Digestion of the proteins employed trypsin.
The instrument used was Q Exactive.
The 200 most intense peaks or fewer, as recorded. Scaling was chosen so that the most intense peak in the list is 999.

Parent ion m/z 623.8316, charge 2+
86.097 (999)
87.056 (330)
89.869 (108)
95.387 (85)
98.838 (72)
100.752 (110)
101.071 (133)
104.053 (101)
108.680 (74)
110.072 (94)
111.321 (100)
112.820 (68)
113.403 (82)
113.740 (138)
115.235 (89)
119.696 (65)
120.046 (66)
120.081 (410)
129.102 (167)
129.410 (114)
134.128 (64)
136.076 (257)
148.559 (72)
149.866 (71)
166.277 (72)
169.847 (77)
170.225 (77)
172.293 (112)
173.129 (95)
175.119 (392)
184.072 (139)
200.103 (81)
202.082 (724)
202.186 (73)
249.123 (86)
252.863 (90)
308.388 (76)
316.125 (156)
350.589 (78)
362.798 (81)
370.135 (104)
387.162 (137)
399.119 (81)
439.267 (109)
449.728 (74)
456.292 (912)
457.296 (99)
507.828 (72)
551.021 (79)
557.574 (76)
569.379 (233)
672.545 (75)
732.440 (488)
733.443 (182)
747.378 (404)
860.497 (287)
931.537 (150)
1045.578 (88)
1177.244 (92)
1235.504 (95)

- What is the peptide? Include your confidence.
  SNNAQYLPALR
Certainty: firm

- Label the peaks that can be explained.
  y1 (175.12) | y4 (456.29) | y5 (569.38) | y6 (732.44) | y7 (860.50) | y8 (931.54) | y9 (1045.58) | b2 (202.08) | b3 (316.13) | b4 (387.16) | y4-NH3 (439.27) | b2-H2O (184.07) | b4-NH3 (370.14) | AQ internal (200.10) | Imm-L/I (86.10) | Imm-N (87.06) | Imm-Q (101.07) | Imm-Y (136.08) | y4 M+1 (457.30) | y6 M+1 (733.44)

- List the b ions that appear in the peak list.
  b2, b3 and b4.

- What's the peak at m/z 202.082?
  The peak at m/z 202.082 is assigned to b2, which represents the first 2 residues (SN), charge 1+.

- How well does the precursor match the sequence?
  Theoretical m/z 623.8306; mass error +1.7 ppm.

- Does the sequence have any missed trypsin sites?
  None present.